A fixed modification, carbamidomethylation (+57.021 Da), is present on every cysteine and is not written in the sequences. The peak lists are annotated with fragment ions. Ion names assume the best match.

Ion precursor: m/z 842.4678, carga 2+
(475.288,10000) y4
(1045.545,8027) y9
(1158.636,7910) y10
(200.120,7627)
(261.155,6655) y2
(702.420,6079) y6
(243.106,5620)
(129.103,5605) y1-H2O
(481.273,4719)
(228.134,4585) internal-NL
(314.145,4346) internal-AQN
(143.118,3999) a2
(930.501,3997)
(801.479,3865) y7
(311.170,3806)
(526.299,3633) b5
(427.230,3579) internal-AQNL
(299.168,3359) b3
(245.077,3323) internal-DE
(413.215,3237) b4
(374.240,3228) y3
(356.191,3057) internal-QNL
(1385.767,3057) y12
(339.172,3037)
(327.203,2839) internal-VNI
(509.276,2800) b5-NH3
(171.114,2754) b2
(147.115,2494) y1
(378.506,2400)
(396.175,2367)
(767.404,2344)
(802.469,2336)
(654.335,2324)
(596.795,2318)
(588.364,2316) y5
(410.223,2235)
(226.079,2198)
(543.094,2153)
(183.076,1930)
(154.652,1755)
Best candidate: VAQNLLDEVNITLNK (prob. 99%)
Monoisotopic mass: 1682.9203 Da
Error: +0.4 ppm
Bond coverage: 12 of 14
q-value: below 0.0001
From protein: Serine hydroxymethyltransferase (glyA, Q04KR0)
Position in protein: 332-346
Observed mass: 1682.921 Da

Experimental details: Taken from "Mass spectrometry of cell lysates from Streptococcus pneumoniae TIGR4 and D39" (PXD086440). The study's record names Streptococcus pneumoniae TIGR4 and Streptococcus pneumoniae D39. Cell lysates of Streptococcus pneumoniae strains TIGR4, a TIGR4 prp deletion mutant and D39 were fractionated by size-exclusion chromatography to identify an unknown protease. Protein bands from SDS-PAGE of the collected fractions were excised and identified by LC-MS/MS. Digestion protease: trypsin. Instrument | Q Exactive HF.